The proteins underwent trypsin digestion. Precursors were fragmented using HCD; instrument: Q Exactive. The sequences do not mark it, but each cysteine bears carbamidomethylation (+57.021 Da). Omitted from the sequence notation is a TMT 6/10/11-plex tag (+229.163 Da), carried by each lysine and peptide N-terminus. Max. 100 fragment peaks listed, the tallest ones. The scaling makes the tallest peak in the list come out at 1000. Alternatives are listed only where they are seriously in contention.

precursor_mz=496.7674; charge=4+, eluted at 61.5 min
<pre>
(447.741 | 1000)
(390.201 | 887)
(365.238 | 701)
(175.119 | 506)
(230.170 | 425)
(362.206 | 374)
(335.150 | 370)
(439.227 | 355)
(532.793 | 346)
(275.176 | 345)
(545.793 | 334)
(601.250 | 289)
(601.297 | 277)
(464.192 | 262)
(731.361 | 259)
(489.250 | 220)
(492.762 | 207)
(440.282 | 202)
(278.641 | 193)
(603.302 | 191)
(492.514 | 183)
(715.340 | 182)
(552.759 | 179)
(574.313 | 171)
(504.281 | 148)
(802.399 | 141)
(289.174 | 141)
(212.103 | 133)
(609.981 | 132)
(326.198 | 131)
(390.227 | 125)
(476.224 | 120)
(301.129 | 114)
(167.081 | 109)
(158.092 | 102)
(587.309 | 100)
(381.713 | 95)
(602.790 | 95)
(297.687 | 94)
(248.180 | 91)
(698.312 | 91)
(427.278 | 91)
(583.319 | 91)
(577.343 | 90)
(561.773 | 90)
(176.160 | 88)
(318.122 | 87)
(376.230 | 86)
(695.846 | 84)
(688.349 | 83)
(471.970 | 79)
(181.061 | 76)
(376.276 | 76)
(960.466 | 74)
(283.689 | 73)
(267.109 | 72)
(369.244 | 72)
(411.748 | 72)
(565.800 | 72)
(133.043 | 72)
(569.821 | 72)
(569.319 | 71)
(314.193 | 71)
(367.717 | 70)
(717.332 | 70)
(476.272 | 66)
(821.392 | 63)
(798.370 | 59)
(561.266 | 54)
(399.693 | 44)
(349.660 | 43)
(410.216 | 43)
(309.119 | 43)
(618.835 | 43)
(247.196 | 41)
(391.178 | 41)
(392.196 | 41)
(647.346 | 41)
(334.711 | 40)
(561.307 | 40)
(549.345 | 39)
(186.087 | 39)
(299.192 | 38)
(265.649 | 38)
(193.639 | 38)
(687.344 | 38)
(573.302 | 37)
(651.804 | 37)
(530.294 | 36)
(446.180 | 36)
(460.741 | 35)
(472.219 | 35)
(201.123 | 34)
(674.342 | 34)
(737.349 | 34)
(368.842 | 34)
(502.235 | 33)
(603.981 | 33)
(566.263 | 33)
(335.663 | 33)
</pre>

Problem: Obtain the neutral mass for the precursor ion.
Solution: 1983.040 Da. Working: subtract the proton mass 1.00728 from the m/z, then multiply by 4.

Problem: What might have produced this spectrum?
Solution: RAHGQDLGTAGSCLRR - near certain, 99%

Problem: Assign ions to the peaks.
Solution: 133.043 is immonium C(cam) | 158.092 is y1-NH3 | 175.119 is y1 | 186.087 is GQ internal | 193.639 is b1++ | 230.170 is cleaved tag | 289.174 is b3-NH3++ | 297.687 is b3++ | 314.193 is y2-NH3 | 326.198 is b4++ | 381.713 is b5-NH3++ | 390.227 is b5++ | 410.216 is y7++ | 427.278 is y3-NH3 | 439.227 is b6-NH3++ | 440.282 is b2-NH3 | 447.741 is b6++ | 460.741 is y8++ | 489.250 is y9++ | 492.514 is prec-NH3++++ | 492.762 is prec-NH3++++ 13C | 504.281 is b7++ | 532.793 is b8++ | 545.793 is y10++ | 574.313 is b9-H2O++ | 577.343 is b3-NH3 | 583.319 is b9++ | 587.309 is y4-NH3 | 603.302 is y11++ | 603.981 is b15+++ | 618.835 is b10++ | 647.346 is b11++ | 674.342 is y5-NH3 | 695.846 is y13++ | 731.361 is y6-NH3 | 802.399 is y7-NH3 | 960.466 is y9-NH3

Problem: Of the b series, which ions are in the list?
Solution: b1, b3, b4, b5, b6, b7, b8, b9, b10, b11 and b15.

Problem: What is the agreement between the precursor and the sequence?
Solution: m/z calculated: 496.7669. Resulting error: +1.1 ppm.

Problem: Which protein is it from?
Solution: Collagen alpha-5(IV) chain (COL4A5, P29400), residues 1497 to 1512.